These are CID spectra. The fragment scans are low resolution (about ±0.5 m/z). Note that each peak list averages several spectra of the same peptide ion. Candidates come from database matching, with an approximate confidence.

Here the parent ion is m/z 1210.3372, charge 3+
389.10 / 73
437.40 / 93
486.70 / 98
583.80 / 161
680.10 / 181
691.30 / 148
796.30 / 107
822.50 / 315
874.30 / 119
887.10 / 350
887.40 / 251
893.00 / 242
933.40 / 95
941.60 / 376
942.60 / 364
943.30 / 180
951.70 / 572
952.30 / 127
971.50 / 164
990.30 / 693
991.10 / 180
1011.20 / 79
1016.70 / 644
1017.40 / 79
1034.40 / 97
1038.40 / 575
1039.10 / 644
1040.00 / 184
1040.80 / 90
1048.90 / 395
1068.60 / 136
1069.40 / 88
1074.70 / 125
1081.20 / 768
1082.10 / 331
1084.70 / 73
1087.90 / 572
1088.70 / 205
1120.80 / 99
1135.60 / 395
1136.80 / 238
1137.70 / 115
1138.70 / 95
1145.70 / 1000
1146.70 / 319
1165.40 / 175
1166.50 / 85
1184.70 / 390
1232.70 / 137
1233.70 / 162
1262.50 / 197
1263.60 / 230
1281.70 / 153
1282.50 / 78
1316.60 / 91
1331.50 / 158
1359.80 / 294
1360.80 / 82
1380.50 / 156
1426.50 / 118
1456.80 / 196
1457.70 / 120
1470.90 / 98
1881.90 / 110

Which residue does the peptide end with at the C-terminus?
Residue: lysine (K).

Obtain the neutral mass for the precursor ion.
3627.990 Da. Working: subtract the proton mass 1.00728 from the m/z, then multiply by 3.

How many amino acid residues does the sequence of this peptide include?
Peptide length = 36 residues.

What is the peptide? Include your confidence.
PPPPPPPPPPPPPPPPPPPPPPLPPATSPKPPTYPK, firm, 99%

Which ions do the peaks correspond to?
- 822.50: y24+++
- 874.30: b9 or b18++
- 887.10: y26+++
- 893.00: y17++
- 941.60: y18++
- 951.70: y28+++
- 971.50: b10 or b20++
- 990.30: y19++
- 1011.20: b21-H2O++
- 1016.70: y30+++
- 1038.40: y20++
- 1048.90: y31+++
- 1068.60: b11 or b22++
- 1081.20: y32+++
- 1135.60: y22++
- 1145.70: y34+++
- 1232.70: y24++
- 1262.50: b13
- 1281.70: y25++
- 1359.80: b14
- 1360.80: b14 iso1
- 1456.80: b15
- 1457.70: b15 iso1
- 1881.90: y18

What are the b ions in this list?
b13, b14 and b15.